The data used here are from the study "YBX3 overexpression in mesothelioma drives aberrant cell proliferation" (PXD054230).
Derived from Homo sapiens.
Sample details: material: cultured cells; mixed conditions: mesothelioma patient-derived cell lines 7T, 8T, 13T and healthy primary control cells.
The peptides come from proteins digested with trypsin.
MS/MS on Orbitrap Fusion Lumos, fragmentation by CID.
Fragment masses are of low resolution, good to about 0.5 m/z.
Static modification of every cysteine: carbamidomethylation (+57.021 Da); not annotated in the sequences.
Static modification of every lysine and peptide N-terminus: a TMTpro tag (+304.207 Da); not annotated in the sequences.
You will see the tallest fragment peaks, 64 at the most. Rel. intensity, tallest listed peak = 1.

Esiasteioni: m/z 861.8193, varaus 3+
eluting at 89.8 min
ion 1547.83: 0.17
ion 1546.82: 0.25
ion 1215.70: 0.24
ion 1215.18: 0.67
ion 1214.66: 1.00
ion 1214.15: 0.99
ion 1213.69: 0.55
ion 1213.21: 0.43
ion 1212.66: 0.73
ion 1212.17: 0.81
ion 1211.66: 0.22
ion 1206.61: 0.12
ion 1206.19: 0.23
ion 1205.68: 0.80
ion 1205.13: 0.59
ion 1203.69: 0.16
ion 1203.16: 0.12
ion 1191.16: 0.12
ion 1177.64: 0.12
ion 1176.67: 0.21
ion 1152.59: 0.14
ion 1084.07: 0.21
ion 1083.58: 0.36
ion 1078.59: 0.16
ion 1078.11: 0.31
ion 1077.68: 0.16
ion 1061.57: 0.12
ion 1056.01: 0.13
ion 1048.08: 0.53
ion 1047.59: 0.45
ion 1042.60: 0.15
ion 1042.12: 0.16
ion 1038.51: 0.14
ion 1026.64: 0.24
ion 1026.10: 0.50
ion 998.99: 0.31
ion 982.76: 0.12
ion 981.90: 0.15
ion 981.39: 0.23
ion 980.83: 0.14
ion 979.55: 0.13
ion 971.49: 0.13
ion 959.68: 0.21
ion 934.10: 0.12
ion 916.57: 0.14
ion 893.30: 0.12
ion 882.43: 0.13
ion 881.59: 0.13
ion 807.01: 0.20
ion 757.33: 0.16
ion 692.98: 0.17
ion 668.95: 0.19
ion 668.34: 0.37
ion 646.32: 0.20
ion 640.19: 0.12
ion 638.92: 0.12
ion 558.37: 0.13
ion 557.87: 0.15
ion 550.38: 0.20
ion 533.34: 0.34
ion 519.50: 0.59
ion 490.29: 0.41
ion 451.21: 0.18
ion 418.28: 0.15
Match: IDLAGSSLSGILDKDLSDR (99%)
PTMs: only the fixed ones
Chemical formula: C99[13C]14H193N25[15N]4O38
Theoretical neutral mass: 2582.4412 Da
Mass error: -2.0 ppm
Species: Homo sapiens
Measured neutral mass: 2582.436 Da
Order taken from the database: G5-L8, S9-L12, K14-D15, L16-D18
Annotated peaks:
y4 490.29
y6++ 519.50
y7 1152.59
y15++ 934.10
y17++ 1026.10
y18++ 1083.58
b1 418.28
b2 533.34
b3 646.32
b8 1061.57
b13 1546.82
b15++ 1048.08
b18++ 1205.13
b13 13C 1547.83